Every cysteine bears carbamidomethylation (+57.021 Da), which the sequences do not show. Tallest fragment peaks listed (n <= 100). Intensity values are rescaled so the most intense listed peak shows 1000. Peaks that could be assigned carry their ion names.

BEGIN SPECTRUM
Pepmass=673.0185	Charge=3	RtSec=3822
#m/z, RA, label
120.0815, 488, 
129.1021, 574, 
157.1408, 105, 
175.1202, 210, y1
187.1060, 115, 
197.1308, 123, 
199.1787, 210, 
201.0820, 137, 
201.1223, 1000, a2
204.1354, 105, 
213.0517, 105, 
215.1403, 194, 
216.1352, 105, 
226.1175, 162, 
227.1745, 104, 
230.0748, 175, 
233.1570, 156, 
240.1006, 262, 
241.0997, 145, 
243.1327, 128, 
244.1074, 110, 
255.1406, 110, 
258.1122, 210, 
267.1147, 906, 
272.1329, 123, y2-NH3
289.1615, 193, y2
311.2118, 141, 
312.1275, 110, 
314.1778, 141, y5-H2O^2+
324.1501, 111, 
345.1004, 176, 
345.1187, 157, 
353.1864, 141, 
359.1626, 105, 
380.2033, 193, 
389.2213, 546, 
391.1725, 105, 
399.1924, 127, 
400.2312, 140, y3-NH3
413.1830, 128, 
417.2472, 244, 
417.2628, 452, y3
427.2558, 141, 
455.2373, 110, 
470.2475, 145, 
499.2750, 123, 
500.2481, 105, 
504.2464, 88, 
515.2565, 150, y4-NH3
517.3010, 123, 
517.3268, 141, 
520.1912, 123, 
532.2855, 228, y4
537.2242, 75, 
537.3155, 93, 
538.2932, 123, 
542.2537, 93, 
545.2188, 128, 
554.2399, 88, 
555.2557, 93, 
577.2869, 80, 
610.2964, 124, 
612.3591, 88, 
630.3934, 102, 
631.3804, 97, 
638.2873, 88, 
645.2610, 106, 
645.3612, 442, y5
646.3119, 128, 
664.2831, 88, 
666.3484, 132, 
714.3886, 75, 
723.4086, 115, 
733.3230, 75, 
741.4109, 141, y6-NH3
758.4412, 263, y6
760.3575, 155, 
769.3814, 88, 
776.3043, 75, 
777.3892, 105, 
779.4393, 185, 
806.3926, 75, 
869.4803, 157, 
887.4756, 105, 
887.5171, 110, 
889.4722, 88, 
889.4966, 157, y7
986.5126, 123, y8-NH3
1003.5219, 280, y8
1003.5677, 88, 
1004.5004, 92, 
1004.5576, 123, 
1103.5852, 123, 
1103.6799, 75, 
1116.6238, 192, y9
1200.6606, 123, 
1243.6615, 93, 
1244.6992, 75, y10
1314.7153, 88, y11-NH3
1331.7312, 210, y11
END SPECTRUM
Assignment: DLDNDLSKLNMLLDKNR (confidence 99%)
Modifications: none
Formula: C84H145N25O30S
Mass error: +1.3 ppm
Share of listed intensity explained: 28%
Cleavages seen: 11 of 16
Protein: Coiled-coil domain-containing protein 40 (Ccdc40, Q8BI79)

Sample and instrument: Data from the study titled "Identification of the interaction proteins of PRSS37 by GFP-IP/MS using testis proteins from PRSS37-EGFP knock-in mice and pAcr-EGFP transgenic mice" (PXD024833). Species sampled: Mus musculus. Protein cleavage by trypsin. Spectrometer: TripleTOF 5600.